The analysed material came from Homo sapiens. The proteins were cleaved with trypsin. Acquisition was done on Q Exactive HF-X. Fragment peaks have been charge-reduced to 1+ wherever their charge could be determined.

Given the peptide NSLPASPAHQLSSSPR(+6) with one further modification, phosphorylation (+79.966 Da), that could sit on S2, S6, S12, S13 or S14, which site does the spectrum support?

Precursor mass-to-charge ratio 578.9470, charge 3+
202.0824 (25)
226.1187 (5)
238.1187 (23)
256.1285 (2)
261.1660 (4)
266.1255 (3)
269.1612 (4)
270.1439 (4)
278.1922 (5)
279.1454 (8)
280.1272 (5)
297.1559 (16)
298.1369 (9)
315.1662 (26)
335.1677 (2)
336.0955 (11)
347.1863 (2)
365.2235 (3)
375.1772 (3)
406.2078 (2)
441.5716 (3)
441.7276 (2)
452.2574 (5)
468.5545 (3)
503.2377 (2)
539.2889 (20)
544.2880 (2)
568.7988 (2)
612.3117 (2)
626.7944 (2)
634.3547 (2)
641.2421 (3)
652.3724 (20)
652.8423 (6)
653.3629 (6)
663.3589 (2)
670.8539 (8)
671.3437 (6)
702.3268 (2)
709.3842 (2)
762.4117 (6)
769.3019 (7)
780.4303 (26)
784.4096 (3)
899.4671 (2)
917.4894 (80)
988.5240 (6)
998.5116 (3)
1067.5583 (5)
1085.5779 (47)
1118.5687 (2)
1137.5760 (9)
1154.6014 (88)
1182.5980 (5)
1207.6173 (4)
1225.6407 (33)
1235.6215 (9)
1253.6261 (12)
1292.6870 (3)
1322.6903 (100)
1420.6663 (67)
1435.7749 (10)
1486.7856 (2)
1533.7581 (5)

The modification must be on S6, not on S2, to fit b2 at 202.0824, b3 at 315.1662 and y13 at 1420.6663. y7 at 780.4303, y8 at 917.4894 and y10 at 1085.5779 can be explained by S6 but not by S12. There is a fit between y7 at 780.4303, y8 at 917.4894 and y10 at 1085.5779 and S6, and none between y7 at 780.4303, y8 at 917.4894 and y10 at 1085.5779 and S13. The location is S6: NSLPAS(ph)PAHQLSSSPR(+6).

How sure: high
Matched peaks: y2 278.1922 | y3 365.2235 | y4 452.2574 | y5 539.2889 | y5(2+) 270.1439 | y6 652.3724 | y7 780.4303 | y8 917.4894 | y9 988.5240 | y10 1085.5779 | y11(2+) 626.7944 | y13 1420.6663 | y14 1533.7581 | b2 202.0824 | b3 315.1662 | y2-NH3 261.1660 | y11-H3PO4 1154.6014 | y12-H3PO4 1225.6407 | y13-H3PO4 1322.6903 | y13-NH3(2+) 702.3268 | y14-H3PO4 1435.7749 | b3-H2O 297.1559 | b3-NH3 298.1369 | int. HQ 266.1255 | int. PAS(ph) 336.0955 | int. PAS(ph)PAH 641.2421